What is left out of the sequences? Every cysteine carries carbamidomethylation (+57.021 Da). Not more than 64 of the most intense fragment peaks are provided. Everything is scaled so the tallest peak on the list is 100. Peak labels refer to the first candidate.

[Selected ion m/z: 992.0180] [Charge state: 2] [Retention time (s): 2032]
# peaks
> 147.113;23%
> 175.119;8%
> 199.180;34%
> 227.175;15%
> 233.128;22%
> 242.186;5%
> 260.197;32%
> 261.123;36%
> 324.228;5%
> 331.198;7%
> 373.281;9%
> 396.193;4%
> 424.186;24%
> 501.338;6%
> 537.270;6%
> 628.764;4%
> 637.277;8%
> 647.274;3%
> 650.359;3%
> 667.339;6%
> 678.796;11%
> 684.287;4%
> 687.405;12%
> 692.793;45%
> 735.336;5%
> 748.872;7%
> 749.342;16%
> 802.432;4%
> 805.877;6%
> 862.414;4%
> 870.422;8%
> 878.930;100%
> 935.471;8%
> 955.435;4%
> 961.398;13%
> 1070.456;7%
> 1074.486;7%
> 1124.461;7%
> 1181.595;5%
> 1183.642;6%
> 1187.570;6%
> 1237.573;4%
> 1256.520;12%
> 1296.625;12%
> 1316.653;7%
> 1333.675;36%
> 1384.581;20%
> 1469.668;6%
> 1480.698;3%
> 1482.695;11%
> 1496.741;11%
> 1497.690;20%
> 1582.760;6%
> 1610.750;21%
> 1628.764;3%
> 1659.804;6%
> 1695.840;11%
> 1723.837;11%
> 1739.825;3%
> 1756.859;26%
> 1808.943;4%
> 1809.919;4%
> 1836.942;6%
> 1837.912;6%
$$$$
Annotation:
| m/z | ion |
|---|---|
| 147.113 | y1 |
| 260.197 | y2 |
| 373.281 | y3 |
| 501.338 | y4 |
| 687.405 | y6 |
| 802.432 | y7 |
| 1333.675 | y11 |
| 667.339 | y11(2+) |
| 1496.741 | y12 |
| 748.872 | y12(2+) |
| 1659.804 | y13 |
| 1756.859 | y14 |
| 878.930 | y14(2+) |
| 935.471 | y15(2+) |
| 227.175 | b2 |
| 324.228 | b3 |
| 650.359 | b5 |
| 1181.595 | b9 |
| 1296.625 | b10 |
| 1482.695 | b12 |
| 1610.750 | b13 |
| 805.877 | b13(2+) |
| 1723.837 | b14 |
| 862.414 | b14(2+) |
| 242.186 | y2-18 |
| 1316.653 | y11-17 |
| 1739.825 | y14-17 |
| 870.422 | y14-17(2+) |
| 199.180 | a2 |
| 1582.760 | a13 |
| 1695.840 | a14 |
| 233.128 | int PY-28 |
| 261.123 | int PY |
| 424.186 | int PYY |
| 537.270 | int LPYY |
| 647.274 | int PYRDD |
First choice: LLPYYPYRDDGEQILK
Probability: 99%
Lower-ranked matches: none close
Elemental formula: C93H139N21O27
Calculated mass: 1982.0149 Da
Precursor error: +3.3 ppm
Bond coverage: 11 of 15
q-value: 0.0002
Measured neutral mass: 1982.021 Da

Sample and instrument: The sample comes from Pocillopora acuta. Conditions of this sample: material: whole larvae (pool of 10); time: stage 4 settler. Protease for the digest: trypsin. Which instrument and fragmentation? Q Exactive HF and HCD.